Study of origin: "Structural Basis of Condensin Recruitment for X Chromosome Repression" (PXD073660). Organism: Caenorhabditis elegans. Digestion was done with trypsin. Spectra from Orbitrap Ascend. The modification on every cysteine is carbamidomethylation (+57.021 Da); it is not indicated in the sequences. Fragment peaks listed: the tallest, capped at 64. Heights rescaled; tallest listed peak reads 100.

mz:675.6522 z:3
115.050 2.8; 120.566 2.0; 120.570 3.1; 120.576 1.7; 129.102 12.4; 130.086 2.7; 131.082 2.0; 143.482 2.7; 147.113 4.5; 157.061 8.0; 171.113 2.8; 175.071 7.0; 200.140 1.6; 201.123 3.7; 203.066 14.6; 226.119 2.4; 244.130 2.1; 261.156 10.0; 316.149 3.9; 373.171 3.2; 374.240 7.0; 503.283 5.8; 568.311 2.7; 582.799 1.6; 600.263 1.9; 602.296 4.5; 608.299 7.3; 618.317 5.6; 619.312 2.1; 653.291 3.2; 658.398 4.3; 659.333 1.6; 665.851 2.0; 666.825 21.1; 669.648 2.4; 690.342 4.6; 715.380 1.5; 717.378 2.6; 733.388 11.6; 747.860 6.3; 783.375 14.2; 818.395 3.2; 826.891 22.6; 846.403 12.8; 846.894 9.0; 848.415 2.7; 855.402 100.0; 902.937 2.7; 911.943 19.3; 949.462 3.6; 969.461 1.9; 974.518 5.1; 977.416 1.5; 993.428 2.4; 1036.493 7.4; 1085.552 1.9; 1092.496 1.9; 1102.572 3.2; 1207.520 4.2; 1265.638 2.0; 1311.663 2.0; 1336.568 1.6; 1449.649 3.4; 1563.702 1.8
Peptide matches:
1) SDIGSADNYQKEVDEINK | confident, 99%
Precursor error: +0.7 ppm; Cleavages seen: 15 of 17; Source protein: Mitotic chromosome and X-chromosome-associated protein mix-1 (mix-1, Q09591); Protein positions: 445-462; Taxon: Caenorhabditis elegans; Measured neutral mass: 2023.935 Da
Assignments: y1-H2O (129.102) | y1-NH3 (130.086) | y2^2 (131.082) | y1 (147.113) | internal IG (171.113) | a2 (175.071) | b2 (203.066) | y2-NH3 (244.130) | y2 (261.156) | b3 (316.149) | b4 (373.171) | y3 (374.240) | y4 (503.283) | y16^3 (608.299) | prec-H2O^3 (669.648) | y11^2 (690.342) | y6 (717.378) | y12^2 (747.860) | y13^2 (783.375) | y14^2 (826.891) | y15-H2O^2 (846.403) | y15-NH3^2 (846.894) | y15^2 (855.402) | y16-H2O^2 (902.937) | y16^2 (911.943) | y17^2 (969.461) | y8 (974.518) | y9-NH3 (1085.552) | y9 (1102.572) | y10 (1265.638)